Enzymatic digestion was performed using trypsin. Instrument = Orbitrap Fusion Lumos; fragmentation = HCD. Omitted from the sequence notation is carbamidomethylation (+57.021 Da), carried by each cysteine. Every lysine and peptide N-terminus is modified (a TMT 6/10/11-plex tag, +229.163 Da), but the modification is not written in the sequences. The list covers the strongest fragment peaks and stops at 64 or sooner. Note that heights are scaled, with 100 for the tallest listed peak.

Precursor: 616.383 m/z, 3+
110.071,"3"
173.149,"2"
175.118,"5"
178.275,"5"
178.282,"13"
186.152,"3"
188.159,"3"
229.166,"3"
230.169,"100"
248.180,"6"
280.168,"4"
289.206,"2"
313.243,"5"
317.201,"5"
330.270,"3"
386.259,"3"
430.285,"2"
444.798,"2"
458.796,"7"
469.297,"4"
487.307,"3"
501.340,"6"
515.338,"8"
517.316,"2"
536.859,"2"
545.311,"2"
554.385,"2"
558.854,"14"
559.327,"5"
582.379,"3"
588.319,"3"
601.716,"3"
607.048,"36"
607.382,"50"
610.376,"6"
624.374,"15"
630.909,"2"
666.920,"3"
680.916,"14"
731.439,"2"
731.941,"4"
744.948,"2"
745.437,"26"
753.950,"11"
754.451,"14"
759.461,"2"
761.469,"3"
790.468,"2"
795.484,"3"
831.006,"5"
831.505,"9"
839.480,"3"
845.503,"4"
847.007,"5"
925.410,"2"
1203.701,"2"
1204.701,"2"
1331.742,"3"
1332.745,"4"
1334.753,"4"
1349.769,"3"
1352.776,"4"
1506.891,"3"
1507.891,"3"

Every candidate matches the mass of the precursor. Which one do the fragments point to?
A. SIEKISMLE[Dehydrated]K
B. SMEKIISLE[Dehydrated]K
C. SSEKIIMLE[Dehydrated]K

Option A.

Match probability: 90%
Assignments: 487.307 -> y2, 317.201 -> b1, 430.285 -> b2, 559.327 -> b3, 458.796 -> b4^2, 515.338 -> b5^2, 558.854 -> b6^2, 624.374 -> b7^2, 680.916 -> b8^2, 469.297 -> y2-18, 582.379 -> y3-18, 289.206 -> a1, 610.376 -> parent-18^3, 230.169 -> tag ion